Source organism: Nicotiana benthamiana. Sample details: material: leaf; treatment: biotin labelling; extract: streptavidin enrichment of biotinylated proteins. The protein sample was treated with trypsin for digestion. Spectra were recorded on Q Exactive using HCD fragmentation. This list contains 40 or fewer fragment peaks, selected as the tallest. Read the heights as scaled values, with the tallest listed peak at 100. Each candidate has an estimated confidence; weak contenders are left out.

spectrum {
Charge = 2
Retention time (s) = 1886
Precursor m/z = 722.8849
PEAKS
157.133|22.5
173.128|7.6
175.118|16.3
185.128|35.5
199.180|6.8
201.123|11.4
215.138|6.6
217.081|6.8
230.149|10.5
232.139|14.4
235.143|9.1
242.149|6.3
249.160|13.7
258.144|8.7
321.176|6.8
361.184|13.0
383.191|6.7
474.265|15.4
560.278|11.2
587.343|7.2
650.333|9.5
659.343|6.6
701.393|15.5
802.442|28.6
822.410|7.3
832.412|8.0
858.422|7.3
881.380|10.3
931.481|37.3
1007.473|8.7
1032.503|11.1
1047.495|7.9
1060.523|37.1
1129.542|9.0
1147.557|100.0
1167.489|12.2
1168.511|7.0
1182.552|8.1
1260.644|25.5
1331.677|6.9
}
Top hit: LAISEETNLLEGR
Match confidence: firm
PTMs: none | Molecular formula: C61H105N17O23 | Bonds covered: 12 of 12 | Precursor neutral mass: 1443.755 Da
Fragment assignments: 175.118 -> y1 | 232.139 -> y2 | 361.184 -> y3 | 474.265 -> y4 | 701.393 -> y6 | 802.442 -> y7 | 931.481 -> y8 | 1060.523 -> y9 | 1147.557 -> y10 | 1260.644 -> y11 | 1331.677 -> y12 | 185.128 -> b2 | 858.422 -> b8 | 1129.542 -> y10-H2O | 157.133 -> a2 | 173.128 -> int(IS-CO) | 201.123 -> int(IS) | 217.081 -> int(SE)